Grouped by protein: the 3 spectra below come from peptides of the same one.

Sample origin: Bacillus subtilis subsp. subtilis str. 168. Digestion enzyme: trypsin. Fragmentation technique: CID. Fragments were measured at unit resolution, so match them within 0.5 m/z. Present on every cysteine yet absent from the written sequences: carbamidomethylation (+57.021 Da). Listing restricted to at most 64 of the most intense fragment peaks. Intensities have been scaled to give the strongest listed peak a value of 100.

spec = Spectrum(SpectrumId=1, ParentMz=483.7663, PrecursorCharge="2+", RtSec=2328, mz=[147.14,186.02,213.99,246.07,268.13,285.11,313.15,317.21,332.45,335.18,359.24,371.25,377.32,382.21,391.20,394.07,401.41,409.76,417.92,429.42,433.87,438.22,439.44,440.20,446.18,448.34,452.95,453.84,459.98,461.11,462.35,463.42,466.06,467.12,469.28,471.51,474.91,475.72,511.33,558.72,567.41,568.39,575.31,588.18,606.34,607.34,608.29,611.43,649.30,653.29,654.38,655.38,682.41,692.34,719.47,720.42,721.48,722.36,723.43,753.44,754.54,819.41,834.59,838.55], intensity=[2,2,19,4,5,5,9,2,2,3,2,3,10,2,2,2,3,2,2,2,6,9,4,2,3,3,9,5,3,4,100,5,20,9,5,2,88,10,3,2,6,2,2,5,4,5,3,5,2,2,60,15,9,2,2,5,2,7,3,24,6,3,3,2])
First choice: [Carbamyl]-GLVSEYKK
Reliability: 85%
Next best: something else 15%
Assignments: 474.91 [p-H2O++] | 654.38 [y5] | 753.44 [y6] | 213.99 [b2] | 655.38 [y5 M+1] | 377.32 [y6++] | 438.22 [y3] | 313.15 [b3] | 754.54 [y6 M+1] | 285.11 [a3] | 511.33 [b5-H2O] | 186.02 [a2] | 147.14 [y1] | 692.34 [b6] | 382.21 [b4-H2O]

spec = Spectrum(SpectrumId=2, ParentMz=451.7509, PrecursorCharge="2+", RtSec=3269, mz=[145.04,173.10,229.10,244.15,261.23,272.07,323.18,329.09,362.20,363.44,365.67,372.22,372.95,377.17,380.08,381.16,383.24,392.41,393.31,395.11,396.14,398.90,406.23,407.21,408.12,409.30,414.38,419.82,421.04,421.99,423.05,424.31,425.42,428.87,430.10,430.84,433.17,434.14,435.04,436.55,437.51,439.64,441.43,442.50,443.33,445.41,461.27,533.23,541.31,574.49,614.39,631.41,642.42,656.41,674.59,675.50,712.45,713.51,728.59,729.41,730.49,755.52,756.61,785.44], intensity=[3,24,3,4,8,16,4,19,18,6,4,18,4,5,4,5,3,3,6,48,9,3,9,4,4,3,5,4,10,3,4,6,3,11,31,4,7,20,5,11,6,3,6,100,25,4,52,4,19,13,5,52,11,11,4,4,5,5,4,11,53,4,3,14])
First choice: [Carbamyl]-EVGIVTNK
Reliability: 90%
Assignments: 442.50 [p-H2O++] | 730.49 [y7] | 631.41 [y6] | 461.27 [y4] | 173.10 [b1] | 541.31 [b5] | 329.09 [b3] | 362.20 [y3] | 272.07 [b2] | 574.49 [y5] | 642.42 [b6] | 261.23 [y2] | 424.31 [b4-H2O] | 712.45 [y7-H2O] | 145.04 [a1]

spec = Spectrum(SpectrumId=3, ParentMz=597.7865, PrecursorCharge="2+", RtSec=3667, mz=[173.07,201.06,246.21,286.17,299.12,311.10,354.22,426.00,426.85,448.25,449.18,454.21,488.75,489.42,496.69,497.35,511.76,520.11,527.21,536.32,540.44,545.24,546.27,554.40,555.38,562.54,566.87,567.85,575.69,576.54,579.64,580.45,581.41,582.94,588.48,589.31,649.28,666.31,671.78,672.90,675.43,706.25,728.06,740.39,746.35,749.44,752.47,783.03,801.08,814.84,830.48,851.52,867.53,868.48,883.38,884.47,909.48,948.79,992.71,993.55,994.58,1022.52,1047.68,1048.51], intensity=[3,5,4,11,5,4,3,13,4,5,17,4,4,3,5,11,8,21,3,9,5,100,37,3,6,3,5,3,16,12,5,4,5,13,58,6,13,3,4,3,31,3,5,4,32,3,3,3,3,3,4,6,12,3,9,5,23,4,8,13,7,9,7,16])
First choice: [Carbamyl]-EIYAEGDQVK
Reliability: 90%
Assignments: 588.48 [p-H2O++] | 546.27 [y5] | 746.35 [y7] | 675.43 [y6] | 909.48 [y8] | 520.11 [b4] | 449.18 [b3] | 1048.51 [b9] | 649.28 [b5] | 286.17 [b2] | 1022.52 [y9] | 511.76 [y9++] | 246.21 [y2] | 173.07 [b1] | 706.25 [b6]

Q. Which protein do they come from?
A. D-alanyl-D-alanine carboxypeptidase DacA (dacA, P08750).

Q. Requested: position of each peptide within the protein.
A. GLVSEYKK (244-251), EIYAEGDQVK (314-323), EVGIVTNK (337-344).

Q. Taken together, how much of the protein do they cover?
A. Coverage 6% (26/443 residues).